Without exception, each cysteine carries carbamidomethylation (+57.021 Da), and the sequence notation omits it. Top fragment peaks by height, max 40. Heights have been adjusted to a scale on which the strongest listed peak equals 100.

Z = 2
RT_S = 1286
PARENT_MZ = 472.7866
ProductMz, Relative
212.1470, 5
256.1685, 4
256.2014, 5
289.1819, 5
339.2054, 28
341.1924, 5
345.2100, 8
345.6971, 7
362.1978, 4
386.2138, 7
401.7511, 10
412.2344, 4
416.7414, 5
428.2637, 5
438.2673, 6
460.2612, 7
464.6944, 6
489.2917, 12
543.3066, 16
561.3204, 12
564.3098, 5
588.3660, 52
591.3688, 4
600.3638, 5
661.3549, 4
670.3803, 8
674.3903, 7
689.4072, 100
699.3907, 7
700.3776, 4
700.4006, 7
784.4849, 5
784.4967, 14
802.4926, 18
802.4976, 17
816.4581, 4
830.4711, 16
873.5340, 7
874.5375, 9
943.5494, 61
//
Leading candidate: AALTVWRK
Estimated confidence: 99%
Molecular formula: C44H73N13O10 | Share of listed intensity explained: 52% | Backbone bonds with an ion: 5 of 7 | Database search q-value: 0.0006 | Protein match: Probable periplasmic serine endoprotease DegP-like (htrA, P0C114) | Protein positions: 384-391 | Precursor neutral mass: 943.559 Da
Peak identities: 256.1685 b3, 339.2054 b4-H2O, 345.2100 y5^2, 401.7511 y6^2, 428.2637 y7-H2O^2, 438.2673 b5-H2O, 489.2917 y3, 543.3066 int. TVWR, 588.3660 y4, 689.4072 y5, 784.4849 y6-H2O, 802.4926 y6, 873.5340 y7

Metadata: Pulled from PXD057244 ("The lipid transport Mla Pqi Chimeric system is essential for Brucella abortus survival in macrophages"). Biological source: Brucella abortus. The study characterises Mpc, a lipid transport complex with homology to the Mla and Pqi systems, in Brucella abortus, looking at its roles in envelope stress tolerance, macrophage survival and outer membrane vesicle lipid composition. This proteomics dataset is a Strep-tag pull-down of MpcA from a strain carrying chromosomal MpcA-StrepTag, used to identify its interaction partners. Sample details: material: cell lysate; extract: Strep-tag affinity pull-down of MpcA (MagStrep XT beads). Protease for the digest: trypsin. Tandem mass spectra were obtained on timsTOF Pro.